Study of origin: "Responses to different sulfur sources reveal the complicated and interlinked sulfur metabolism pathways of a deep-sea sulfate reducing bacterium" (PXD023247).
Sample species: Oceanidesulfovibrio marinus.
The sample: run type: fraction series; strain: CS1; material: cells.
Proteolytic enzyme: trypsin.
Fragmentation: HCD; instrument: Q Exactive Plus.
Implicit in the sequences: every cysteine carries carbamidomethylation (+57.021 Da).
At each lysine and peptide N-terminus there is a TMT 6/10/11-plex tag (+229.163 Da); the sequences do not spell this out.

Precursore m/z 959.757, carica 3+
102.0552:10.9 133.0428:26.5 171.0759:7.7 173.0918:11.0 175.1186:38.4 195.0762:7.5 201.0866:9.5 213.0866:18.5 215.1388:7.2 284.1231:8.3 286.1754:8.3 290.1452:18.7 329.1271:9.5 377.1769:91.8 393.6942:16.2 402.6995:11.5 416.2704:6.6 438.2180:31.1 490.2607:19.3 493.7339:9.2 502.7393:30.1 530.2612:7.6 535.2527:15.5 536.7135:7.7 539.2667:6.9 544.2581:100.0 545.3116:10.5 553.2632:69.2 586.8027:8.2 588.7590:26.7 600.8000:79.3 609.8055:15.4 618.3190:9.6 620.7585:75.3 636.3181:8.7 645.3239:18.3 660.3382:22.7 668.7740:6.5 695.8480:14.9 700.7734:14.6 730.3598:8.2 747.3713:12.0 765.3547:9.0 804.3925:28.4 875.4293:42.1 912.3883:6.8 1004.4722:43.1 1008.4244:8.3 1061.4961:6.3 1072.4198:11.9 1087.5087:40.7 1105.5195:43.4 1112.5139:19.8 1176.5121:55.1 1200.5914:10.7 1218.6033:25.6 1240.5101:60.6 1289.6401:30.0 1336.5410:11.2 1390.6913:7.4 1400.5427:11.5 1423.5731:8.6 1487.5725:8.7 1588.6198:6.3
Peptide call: SVEDSGAETLATSCPACM(ox)M(ox)QISDR
P(correct): 0.99
Formula: C110[13C]4H190N31[15N]O46S4
Calculated mass: 2876.2499 Da
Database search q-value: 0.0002
Protein: Glycolate oxidase iron-sulfur subunit (DQK91_10495, A0A6P1ZFR7)
Taxon: Oceanidesulfovibrio marinus
Observed mass: 2876.249 Da
Stretches of unproven order: S1-V2, P15-A16
What each peak is:
mz,ion
175.1186,y1+
290.1452,y2+
377.1769,y3+
490.2607,y4+
618.3190,y5+
765.3547,y6+
912.3883,y7+
1072.4198,y8+
536.7135,y8++
1240.5101,y10+
620.7585,y10++
1400.5427,y11+
700.7734,y11++
1487.5725,y12+
1588.6198,y13+
416.2704,b2+
545.3116,b3+
660.3382,b4+
747.3713,b5+
804.3925,b6+
875.4293,b7+
1004.4722,b8+
1105.5195,b9+
1218.6033,b10+
1289.6401,b11+
1390.6913,b12+
1008.4244,y8-CH4SO+
1176.5121,y10-CH4SO+
588.7590,y10-CH4SO++
1336.5410,y11-CH4SO+
668.7740,y11-CH4SO++
1423.5731,y12-CH4SO+
1087.5087,b9-H2O+
1200.5914,b10-H2O+
173.0918,int AT
201.0866,int AE
215.1388,int TL
286.1754,int TLA
329.1271,int CPA
102.0552,E immonium
133.0428,C(cam) immonium